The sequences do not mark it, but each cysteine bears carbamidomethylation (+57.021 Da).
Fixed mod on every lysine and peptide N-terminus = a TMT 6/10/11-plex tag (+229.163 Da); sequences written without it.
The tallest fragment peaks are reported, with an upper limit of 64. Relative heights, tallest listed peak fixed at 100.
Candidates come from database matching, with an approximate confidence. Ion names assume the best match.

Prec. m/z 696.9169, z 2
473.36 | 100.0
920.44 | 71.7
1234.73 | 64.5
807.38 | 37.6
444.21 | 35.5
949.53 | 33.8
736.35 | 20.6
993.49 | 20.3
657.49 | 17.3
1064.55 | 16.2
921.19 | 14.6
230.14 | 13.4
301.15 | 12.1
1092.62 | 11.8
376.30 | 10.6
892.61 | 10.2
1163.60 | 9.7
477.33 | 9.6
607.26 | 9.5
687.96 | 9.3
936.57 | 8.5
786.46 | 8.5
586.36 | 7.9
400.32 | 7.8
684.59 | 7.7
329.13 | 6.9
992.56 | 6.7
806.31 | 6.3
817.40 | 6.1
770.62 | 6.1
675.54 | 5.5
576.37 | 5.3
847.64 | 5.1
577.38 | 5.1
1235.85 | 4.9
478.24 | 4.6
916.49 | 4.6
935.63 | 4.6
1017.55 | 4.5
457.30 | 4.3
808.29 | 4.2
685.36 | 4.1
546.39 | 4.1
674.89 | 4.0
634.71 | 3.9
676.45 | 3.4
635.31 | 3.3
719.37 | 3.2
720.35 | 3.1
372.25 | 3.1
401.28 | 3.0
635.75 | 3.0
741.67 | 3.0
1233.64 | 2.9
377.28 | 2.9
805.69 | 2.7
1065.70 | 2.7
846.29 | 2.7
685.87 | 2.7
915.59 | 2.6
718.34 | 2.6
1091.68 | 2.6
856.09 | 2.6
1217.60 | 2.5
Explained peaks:
* 473.36 = y2
* 920.44 = b6
* 807.38 = b5
* 444.21 = b2
* 949.53 = y6
* 736.35 = b4
* 657.49 = y4
* 1064.55 = y7
* 301.15 = a1
* 376.30 = y1
* 607.26 = b3
* 687.96 = prec-H2O++
* 786.46 = y5
* 586.36 = y3
* 1017.55 = b7
* 808.29 = b5 M+1
* 377.28 = y1 M+1
* 1065.70 = y7 M+1
* 718.34 = b4-H2O
Best candidate: VDYEAIPK
Confidence: confident, 99%
Mass error: +9.1 ppm
Share of listed intensity explained: 56%
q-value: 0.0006
From protein: Selenide, water dikinase (selD, P16456)
Residues whose order the peaks leave open: none

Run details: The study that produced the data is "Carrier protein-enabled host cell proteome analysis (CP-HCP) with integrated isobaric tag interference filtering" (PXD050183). Origin (species): Escherichia coli. Conditions of this sample: strain: DH5-alpha; material: cell lysate digest; medium: LB broth. The peptides come from proteins digested with trypsin. Fragmentation was carried out by CID, with Orbitrap Fusion as the instrument. Fragment m/z values are accurate only to about 0.5.